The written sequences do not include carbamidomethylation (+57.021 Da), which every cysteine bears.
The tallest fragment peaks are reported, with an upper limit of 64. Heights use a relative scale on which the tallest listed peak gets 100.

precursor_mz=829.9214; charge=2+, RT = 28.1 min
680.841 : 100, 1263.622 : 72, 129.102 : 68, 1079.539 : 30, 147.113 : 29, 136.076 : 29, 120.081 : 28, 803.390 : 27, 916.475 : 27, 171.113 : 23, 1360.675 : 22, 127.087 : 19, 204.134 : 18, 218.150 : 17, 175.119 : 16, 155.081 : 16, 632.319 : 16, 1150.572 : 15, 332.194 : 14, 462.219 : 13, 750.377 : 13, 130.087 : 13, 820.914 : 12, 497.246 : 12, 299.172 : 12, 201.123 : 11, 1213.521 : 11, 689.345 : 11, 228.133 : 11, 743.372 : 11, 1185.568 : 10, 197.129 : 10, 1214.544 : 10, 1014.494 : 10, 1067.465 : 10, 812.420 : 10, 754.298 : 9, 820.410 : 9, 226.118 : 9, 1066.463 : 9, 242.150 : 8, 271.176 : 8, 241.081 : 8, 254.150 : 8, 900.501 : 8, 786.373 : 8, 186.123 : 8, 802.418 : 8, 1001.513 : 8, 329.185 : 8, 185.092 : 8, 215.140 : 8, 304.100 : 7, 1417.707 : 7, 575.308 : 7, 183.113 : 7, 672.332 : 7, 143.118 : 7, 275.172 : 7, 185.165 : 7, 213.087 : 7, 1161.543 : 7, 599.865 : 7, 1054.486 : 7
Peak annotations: y1 +K at 147.11, y2 +A at 218.15, y4 +DE at 462.22, y5 +I at 575.31, y6 +N at 689.35, y7 +N at 803.39, y8 +L at 916.48, y9 +Y at 1079.54, y10 +A at 1150.57, y11 +P[Oxidation] at 1263.62, y11^2+ at 632.32, y12 +P at 1360.68, y12^2+ at 680.84, y13 +G at 1417.71, b2 +LG at 171.11, b3 +A at 242.15, b4 +G at 299.17, b8 at 743.37, y1-H2O at 129.10, y1-NH3 at 130.09, y2-NH3 at 201.12, y3-H2O at 329.19, a2 at 143.12, a4 at 271.18, p-H2O^2+ at 820.91, GP-CO internal at 127.09, GP internal at 155.08, P[Oxidation]A internal at 185.09, AGP internal at 226.12, LN internal at 228.13, PP[Oxidation]AYLN internal at 672.33, immonium Y at 136.08
Proposed peptide: LGAGPP[Oxidation]AYLNNIDEAK (very likely)
Modifications: oxidation on P6 | Theoretical neutral mass: 1657.8312 Da | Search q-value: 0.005 | Measured neutral mass: 1657.828 Da

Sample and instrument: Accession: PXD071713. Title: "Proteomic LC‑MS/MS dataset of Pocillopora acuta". Species sampled: Pocillopora acuta. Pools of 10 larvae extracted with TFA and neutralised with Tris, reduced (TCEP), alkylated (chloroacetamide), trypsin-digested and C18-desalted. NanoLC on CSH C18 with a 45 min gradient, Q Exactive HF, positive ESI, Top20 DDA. Experimental condition: material: whole larvae (pool of 10); time: planula larva. Digest: trypsin. Acquisition details: instrument Q Exactive HF, fragmentation HCD.